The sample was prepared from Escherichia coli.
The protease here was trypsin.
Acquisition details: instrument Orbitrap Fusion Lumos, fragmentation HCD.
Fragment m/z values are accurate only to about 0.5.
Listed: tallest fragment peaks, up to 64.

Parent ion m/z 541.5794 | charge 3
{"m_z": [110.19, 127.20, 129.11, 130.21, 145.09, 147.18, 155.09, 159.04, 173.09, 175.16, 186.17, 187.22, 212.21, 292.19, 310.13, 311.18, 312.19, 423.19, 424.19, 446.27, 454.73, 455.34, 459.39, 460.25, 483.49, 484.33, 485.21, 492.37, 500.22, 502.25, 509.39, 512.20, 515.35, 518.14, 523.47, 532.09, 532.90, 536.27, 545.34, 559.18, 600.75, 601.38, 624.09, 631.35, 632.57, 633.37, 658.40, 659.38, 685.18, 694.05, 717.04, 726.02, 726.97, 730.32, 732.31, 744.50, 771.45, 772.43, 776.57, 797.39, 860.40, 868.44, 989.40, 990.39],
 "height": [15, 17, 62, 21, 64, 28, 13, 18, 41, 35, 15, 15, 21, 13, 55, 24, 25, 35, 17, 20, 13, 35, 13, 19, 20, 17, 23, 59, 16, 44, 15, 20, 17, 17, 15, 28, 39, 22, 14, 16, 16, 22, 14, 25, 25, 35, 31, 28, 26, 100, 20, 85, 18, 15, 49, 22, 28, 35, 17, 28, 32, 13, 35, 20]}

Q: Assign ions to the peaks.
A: y(1) = 175.16, y(2) = 312.19, y(3) = 502.25, y(4) = 631.35, y(5) = 732.31, y(6) = 860.40, y(7) = 989.40, y(8)++ = 559.18, y(11)++ = 726.02, y(12)++ = 776.57, b(2) = 173.09, b(8)++ = 446.27, y(3)-NH3 = 485.21, b(2)-H2O = 155.09, a(2) = 145.09, H immonium = 110.19, y(7) isotope = 990.39

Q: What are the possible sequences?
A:
#1 ATGEM[Oxidation]KEQTEW[Trp->Kynurenin]HR | good

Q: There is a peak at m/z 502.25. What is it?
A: For m/z 502.25, the assignment is y(3): the last 3 residues (WHR), charge 1+.

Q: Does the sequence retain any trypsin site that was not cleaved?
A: Missed cleavage count: 1; located after K6.